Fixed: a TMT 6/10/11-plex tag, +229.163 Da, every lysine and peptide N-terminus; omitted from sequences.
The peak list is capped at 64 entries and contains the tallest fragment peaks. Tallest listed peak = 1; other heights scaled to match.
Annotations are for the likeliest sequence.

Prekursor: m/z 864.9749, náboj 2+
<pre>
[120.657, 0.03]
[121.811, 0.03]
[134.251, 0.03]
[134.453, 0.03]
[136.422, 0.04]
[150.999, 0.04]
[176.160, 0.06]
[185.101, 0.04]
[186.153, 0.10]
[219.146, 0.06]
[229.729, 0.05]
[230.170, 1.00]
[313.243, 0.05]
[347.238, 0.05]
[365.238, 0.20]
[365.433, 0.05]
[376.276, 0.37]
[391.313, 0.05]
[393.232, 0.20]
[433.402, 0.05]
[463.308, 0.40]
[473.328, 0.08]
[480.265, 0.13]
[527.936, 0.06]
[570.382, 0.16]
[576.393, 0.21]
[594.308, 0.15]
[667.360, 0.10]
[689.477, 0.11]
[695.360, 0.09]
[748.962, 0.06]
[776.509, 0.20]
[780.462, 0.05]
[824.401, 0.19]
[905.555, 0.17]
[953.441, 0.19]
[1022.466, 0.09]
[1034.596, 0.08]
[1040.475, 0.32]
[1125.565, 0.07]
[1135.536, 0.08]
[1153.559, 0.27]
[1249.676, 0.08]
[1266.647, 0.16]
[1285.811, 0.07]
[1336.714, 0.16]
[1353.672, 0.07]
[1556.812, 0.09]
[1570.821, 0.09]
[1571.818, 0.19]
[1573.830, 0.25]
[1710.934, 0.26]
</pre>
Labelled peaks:
  230.170 tag ion
  463.308 y2
  376.276 y1
  1040.475 b7
  1153.559 b8
  576.393 y3
  776.509 y5
  365.238 a1
  393.232 b1
  953.441 b6
  824.401 b5
  905.555 y6
  1336.714 y10
  1266.647 b9
  594.308 b3
  480.265 b2
  689.477 y4
  667.360 a4
  1022.466 b7-H2O
  695.360 b4
  1249.676 y9
  1034.596 y7
  1135.536 b8-H2O
  1353.672 b10
  1125.565 a8
Proposed sequence: YSNTEESLLSK
Probability correct: 99%
Modified residues: only the fixed ones | Molecular formula: C70[13C]8H127N15[15N]2O26 | Theoretical neutral mass: 1727.9347 Da | Error: +0.3 ppm | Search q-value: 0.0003 | Protein match: Phosphatidylinositol 4-kinase alpha (PI4KA, A0A8C0PHD8) | Taxon: Canis lupus | Observed mass: 1727.935 Da | Stretches of unproven order: none

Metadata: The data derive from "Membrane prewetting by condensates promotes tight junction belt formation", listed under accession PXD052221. Derived from Canis lupus familiaris. Cleavage enzyme: trypsin. Instrument for these spectra: Orbitrap Fusion Lumos.